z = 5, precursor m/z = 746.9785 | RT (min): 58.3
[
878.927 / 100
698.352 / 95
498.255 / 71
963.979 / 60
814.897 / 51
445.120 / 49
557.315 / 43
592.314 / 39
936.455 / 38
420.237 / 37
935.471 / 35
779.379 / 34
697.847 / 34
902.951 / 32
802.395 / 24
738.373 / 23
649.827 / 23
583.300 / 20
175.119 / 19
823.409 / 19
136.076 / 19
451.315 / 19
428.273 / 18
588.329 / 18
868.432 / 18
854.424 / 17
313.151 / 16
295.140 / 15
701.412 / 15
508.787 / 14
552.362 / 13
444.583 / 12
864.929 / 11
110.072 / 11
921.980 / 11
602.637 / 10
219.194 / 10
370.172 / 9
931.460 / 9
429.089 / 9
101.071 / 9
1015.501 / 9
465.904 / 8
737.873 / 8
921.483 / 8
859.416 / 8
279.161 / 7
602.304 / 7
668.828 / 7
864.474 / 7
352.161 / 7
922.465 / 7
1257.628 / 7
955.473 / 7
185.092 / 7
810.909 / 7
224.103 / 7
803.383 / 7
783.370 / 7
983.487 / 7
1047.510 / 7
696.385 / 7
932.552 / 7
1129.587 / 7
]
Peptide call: [iTRAQ8plex]-DYLGDFIEHYAQLGPSQPPDLAQAQDEPRR
Conf.: 90%
Chemical formula: C158[13C]7H248N45[15N]O53; Theoretical neutral mass: 3729.8330 Da; Matched intensity: 74%; Bonds covered: 21 of 29; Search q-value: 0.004; Neutral mass: 3729.856 Da
Assigned peaks:
mz,ion
175.119,y1
428.273,y3
557.315,y4
279.161,y4^2
592.314,y10^2
649.827,y11^2
698.352,y12^2
465.904,y12^3
498.255,y13^3
810.909,y14^2
854.424,y15^2
902.951,y16^2
602.304,y16^3
931.460,y17^2
420.237,b1
583.300,b2
696.385,b3
868.432,b5
1015.501,b6
1257.628,b8
697.847,b9^2
779.379,b10^2
814.897,b11^2
878.927,b12^2
935.471,b13^2
963.979,b14^2
783.370,y6-NH3
737.873,y13-H2O^2
802.395,y14-NH3^2
955.473,b14-NH3^2
1047.510,b16-NH3^2
185.092,int PS
295.140,int PSQ-H2O
313.151,int PSQ
370.172,int GPSQ
101.071,immonium Q
110.072,immonium H
136.076,immonium Y
602.637,y16^3 iso1

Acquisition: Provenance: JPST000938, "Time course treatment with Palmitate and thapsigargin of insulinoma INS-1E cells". Material from Rattus rattus was analysed. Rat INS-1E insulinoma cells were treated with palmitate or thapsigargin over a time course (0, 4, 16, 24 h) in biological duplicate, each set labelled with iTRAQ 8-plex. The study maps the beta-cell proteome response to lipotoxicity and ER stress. Digestion enzyme: trypsin. The fragmentation method was HCD, and the measurements were made on LTQ Orbitrap Velos.